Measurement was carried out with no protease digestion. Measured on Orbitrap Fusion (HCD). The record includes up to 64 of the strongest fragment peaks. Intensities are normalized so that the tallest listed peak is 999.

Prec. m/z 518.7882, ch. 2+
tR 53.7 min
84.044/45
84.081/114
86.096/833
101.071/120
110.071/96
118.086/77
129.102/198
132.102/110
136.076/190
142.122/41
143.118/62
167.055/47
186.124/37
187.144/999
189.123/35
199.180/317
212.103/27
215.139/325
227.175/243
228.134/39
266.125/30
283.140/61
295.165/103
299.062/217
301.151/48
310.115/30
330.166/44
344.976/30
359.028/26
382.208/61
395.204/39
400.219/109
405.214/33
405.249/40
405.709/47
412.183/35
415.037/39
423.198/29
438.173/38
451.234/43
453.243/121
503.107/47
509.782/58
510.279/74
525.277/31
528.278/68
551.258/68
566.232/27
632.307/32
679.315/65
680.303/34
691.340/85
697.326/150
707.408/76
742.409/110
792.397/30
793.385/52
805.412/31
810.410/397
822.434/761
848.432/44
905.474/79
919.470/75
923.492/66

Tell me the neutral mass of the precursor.
Using (m/z − 1.00728) × 2, the mass is 1035.562 Da.

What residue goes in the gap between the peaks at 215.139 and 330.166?
gap=115.027; residue=aspartate (D); residue mass=115.027

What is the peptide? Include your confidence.
TLDGKVQYL
Posterior probability: 0.98
Not ruled out: nothing close

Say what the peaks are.
187.144  a2
86.096  immonium L/I
822.434  y7
215.139  b2
136.076  immonium Y
453.243  b8^2+
101.071  immonium Q
84.081  immonium K-NH3
742.409  b7
132.102  y1
400.219  internal DGKV
295.165  y2
905.474  b8
707.408  y6
510.279  precursor-NH3^2+
509.782  precursor-H2O^2+
301.151  internal DGK
84.044  immonium Q-NH3
330.166  b3
228.134  internal VQ
186.124  internal GK
405.214  y3-H2O
805.412  y7-NH3
Likely co-fragmented peptide: ILIGDHQQL, charge 2, m/z 518.79; its peaks: b2 227.175, y4 525.277, y6 697.326, y7 810.410, y8 923.492